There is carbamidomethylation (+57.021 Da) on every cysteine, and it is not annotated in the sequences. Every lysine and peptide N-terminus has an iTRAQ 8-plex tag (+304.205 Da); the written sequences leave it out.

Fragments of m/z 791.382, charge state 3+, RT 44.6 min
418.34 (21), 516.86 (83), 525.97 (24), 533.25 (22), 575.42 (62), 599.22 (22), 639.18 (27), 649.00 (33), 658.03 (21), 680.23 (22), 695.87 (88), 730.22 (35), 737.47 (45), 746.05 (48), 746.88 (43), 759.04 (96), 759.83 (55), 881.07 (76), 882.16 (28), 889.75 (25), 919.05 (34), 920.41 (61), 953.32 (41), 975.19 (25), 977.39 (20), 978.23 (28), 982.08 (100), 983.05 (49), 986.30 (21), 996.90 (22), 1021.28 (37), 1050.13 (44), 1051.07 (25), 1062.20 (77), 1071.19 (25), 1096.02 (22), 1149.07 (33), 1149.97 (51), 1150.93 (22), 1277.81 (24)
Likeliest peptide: ACNDATLVQITSNM[Oxidation]DSVGR
Reliability: strong
Modified residues: oxidation on M14; Elemental formula: C88[13C]7H162N29[15N]O36S2; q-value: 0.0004; Protein: Guanine nucleotide-binding protein subunit beta-4 (Gnb4, O35353); Location: 24-42; Precursor neutral mass: 2371.124 Da
Peaks accounted for:
418.34 21 n/a
516.86 83 n/a
525.97 24 n/a
533.25 22 y5
575.42 62 n/a
599.22 22 n/a
639.18 27 b9^2
649.00 33 n/a
658.03 21 n/a
680.23 22 y6
695.87 88 b10^2
730.22 35 n/a
737.47 45 n/a
746.05 48 b11^2
746.88 43 n/a
759.04 96 n/a
759.83 55 n/a
881.07 76 y8
882.16 28 y8 isotope
889.75 25 n/a
919.05 34 y17^2
920.41 61 b14^2
953.32 41 n/a
975.19 25 n/a
977.39 20 n/a
978.23 28 b15^2
982.08 100 y9
983.05 49 y9 isotope
986.30 21 n/a
996.90 22 n/a
1021.28 37 b16^2
1050.13 44 b7
1051.07 25 b7 isotope
1062.20 77 n/a
1071.19 25 b17^2
1096.02 22 n/a
1149.07 33 n/a
1149.97 51 n/a
1150.93 22 n/a
1277.81 24 n/a

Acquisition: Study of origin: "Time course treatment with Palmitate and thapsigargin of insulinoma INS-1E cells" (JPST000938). Organism: Rattus rattus. Sample details: material: INS-1E insulinoma cells; strain: INS-1E. The digest was prepared with trypsin. The peptide ions were fragmented by CID; the mass spectrometer was LTQ Orbitrap Velos. MS2 resolution: low (0.5 m/z tolerance).